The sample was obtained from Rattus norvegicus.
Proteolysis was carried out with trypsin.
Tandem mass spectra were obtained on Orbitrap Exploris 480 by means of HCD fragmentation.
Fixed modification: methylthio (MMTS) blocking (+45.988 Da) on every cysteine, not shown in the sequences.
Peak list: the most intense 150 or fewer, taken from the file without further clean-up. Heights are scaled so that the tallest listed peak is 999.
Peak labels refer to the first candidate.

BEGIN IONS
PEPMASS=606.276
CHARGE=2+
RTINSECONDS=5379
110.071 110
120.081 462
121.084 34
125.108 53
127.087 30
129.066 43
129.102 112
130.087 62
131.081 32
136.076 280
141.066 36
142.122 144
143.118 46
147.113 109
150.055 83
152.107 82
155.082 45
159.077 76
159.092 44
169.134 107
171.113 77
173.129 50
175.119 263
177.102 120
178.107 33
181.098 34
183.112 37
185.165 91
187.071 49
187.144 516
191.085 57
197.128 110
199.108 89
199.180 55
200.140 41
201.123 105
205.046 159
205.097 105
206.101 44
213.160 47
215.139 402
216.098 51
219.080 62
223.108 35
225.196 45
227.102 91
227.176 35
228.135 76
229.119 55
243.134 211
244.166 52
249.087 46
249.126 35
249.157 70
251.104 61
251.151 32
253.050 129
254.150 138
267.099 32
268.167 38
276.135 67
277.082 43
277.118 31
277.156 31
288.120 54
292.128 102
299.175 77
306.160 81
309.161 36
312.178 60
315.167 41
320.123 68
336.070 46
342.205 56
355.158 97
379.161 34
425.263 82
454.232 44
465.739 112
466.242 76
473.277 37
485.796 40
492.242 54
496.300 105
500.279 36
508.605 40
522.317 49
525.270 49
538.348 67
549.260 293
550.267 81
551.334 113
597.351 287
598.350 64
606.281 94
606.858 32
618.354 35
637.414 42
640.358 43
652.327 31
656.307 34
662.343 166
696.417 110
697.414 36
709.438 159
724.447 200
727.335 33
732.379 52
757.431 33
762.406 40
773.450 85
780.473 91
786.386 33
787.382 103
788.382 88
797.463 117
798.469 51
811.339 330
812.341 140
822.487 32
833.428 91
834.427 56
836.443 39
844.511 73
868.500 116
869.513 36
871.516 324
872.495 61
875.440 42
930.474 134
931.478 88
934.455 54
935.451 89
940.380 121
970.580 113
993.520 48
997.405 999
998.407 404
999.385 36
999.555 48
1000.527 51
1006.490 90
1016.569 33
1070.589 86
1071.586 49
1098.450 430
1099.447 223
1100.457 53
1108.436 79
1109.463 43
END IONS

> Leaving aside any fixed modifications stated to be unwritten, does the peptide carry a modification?
No.

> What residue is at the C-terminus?
R = arginine.

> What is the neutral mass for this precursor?
Neutral mass = 2 × (m/z − 1.00728) = 1210.537 Da.

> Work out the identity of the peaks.
ion	m/z
y1	175.119
y2	306.160
y3	492.242
y4	549.260
y5	662.343
y6	811.339
y7	940.380
y8	997.405
y9	1098.450
b2	215.139
b2-H2O	197.128
b3-H2O	254.150
a2	187.144
a3	244.166
internal TGE	288.120
internal GEC	336.070
immonium W	159.092
y4 isotope	550.267
y6 isotope	812.341
y8 isotope	998.407
y9 isotope	1099.447
y9 2nd isotope	1100.457

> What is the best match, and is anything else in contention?
1. LTGECLGWMR (near certain)

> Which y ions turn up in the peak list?
y1, y2, y3, y4, y5, y6, y7, y8 and y9.